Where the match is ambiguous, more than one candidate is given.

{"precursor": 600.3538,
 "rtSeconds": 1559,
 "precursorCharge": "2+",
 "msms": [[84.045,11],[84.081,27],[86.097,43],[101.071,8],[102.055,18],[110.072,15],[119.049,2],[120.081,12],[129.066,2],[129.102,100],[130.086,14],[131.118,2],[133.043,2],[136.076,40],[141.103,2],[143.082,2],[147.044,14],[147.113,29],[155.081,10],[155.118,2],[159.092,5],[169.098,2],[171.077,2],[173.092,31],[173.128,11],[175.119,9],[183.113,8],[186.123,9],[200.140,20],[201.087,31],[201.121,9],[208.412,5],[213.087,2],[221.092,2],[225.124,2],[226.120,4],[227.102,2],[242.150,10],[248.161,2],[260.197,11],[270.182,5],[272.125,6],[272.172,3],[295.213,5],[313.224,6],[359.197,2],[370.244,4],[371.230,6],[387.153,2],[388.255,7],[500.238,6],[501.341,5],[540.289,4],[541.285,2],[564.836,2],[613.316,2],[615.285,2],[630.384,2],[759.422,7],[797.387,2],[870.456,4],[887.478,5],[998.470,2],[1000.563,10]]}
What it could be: {"AKLQEEIQLK": 0.99}
Modified residues: none | Chemical formula: C53H94N14O17 | Calculated monoisotopic mass: 1198.6921 Da | Mass error: +0.8 ppm | Intensity explained: 57% | Bond coverage: 9 of 9 | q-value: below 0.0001 | Organism: Felis catus | Residues the ladder does not order: none
Fragment annotation: 147.11 y_1 | 260.20 y_2 | 388.26 y_3 | 501.34 y_4 | 630.38 y_5 | 759.42 y_6 | 887.48 y_7 | 1000.56 y_8 | 564.84 y_9 2+ | 200.14 b_2 | 313.22 b_3 | 129.10 y_1-H2O | 130.09 y_1-NH3 | 370.24 y_3-H2O | 371.23 y_3-NH3 | 870.46 y_7-NH3 | 183.11 b_2-NH3 | 295.21 b_3-H2O | 387.15 QEE internal | 500.24 LQEE internal | 84.05 Imm-E-H2O | 84.08 Imm-K-NH3 | 86.10 Imm-L/I | 101.07 Imm-Q | 102.06 Imm-E

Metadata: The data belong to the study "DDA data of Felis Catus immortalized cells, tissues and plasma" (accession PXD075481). This sample is of Felis catus origin. Sample details: material: brain tissue; health: healthy. Enzymatic digestion was performed using trypsin. MS/MS on Q Exactive HF, fragmentation by HCD.